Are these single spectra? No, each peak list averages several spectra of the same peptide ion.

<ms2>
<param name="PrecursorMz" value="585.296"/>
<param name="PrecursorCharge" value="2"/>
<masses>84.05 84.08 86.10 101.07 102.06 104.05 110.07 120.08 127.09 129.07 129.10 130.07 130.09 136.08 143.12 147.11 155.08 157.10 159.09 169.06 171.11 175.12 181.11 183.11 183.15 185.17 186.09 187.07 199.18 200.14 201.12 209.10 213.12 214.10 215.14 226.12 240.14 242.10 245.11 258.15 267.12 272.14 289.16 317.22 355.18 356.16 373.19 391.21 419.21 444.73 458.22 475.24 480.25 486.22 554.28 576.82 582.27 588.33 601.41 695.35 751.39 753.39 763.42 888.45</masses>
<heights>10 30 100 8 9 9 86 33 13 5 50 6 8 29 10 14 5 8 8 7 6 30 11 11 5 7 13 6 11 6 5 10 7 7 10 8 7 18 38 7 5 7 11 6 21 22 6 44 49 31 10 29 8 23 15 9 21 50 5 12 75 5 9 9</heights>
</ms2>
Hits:
* Q(pyro)VAHYLWNR, probability 99%
Calculated mass: 1168.5778 Da
Protein's organism: Escherichia coli
Annotated peaks:
84.05  a1+
86.10  imm. L/I
110.07  imm. H
136.08  imm. Y
143.12  internal VA-CO
159.09  imm. W
171.11  internal VA
175.12  y1+
181.11  internal AH-CO
183.11  a2+
209.10  internal AH
272.14  y2-NH3+
289.16  y2+
391.21  a4+
419.21  b4+
444.73  y6++
458.22  y3-NH3+
475.24  y3+
480.25  y7++
554.28  a5+
582.27  b5+
588.33  y4+
695.35  b6+
751.39  y5+
888.45  y6+

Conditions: The sample is from Escherichia coli. Frag. method: HCD.